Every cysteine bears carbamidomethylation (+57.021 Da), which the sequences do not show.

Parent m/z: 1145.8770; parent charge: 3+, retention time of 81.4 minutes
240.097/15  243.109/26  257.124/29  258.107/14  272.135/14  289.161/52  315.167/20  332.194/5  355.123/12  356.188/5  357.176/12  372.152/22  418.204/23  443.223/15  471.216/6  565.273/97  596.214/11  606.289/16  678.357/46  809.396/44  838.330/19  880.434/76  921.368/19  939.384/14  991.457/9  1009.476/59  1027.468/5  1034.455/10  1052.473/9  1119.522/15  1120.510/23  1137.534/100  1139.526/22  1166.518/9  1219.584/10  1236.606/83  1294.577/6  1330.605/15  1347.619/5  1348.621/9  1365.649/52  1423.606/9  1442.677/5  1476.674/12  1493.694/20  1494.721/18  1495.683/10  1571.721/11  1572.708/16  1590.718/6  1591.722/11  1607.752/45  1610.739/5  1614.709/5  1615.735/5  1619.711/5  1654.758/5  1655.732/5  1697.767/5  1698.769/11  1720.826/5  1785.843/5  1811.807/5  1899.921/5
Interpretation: SVQQYK(+43.01)PHMDDLETINQEVQEAMIFENR 0.90
Mods: carbamylation on K6
Molecular formula: C146H227N41O51S2
Theoretical neutral mass: 3434.5871 Da
Explained intensity: 79%
Protein's organism: Dreissena polymorpha
Measured neutral mass: 3434.609 Da
Residues the ladder does not order: S1-Q3, K6-E13, N27-R28
Peak labels:
240.097/15 [internal-QE-H2O]  243.109/26 [internal-NQ]  257.124/29 [internal-QQ]  258.107/14 [internal-QE]  272.135/14 [y2-NH3]  289.161/52 [y2]  315.167/20 [b3]  332.194/5 [unassigned]  355.123/12 [unassigned]  356.188/5 [unassigned]  357.176/12 [internal-QEV]  372.152/22 [internal-NQE]  418.204/23 [y3]  443.223/15 [b4]  471.216/6 [internal-NQEV]  565.273/97 [y4]  596.214/11 [internal-PHMDD]  606.289/16 [b5]  678.357/46 [y5]  809.396/44 [y6]  838.330/19 [unassigned]  880.434/76 [y7]  921.368/19 [unassigned]  939.384/14 [unassigned]  991.457/9 [unassigned]  1009.476/59 [y8]  1027.468/5 [b17-NH3²⁺]  1034.455/10 [unassigned]  1052.473/9 [unassigned]  1119.522/15 [y9-H2O]  1120.510/23 [y9-NH3]  1137.534/100 [y9]  1139.526/22 [unassigned]  1166.518/9 [unassigned]  1219.584/10 [y10-NH3]  1236.606/83 [y10]  1294.577/6 [unassigned]  1330.605/15 [unassigned]  1347.619/5 [unassigned]  1348.621/9 [y11-NH3]  1365.649/52 [y11]  1423.606/9 [unassigned]  1442.677/5 [unassigned]  1476.674/12 [y12-NH3]  1493.694/20 [y12]  1494.721/18 [unassigned]  1495.683/10 [unassigned]  1571.721/11 [unassigned]  1572.708/16 [unassigned]  1590.718/6 [y13-NH3]  1591.722/11 [y13-NH3+i]  1607.752/45 [y13]  1610.739/5 [unassigned]  1614.709/5 [b13]  1615.735/5 [unassigned]  1619.711/5 [unassigned]  1654.758/5 [unassigned]  1655.732/5 [unassigned]  1697.767/5 [b14-H2O]  1698.769/11 [unassigned]  1720.826/5 [y14]  1785.843/5 [unassigned]  1811.807/5 [unassigned]  1899.921/5 [unassigned]

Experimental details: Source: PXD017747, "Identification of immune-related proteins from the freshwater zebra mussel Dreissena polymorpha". Species: Dreissena polymorpha. Proteins were cut into peptides with trypsin. The data come from Q Exactive HF.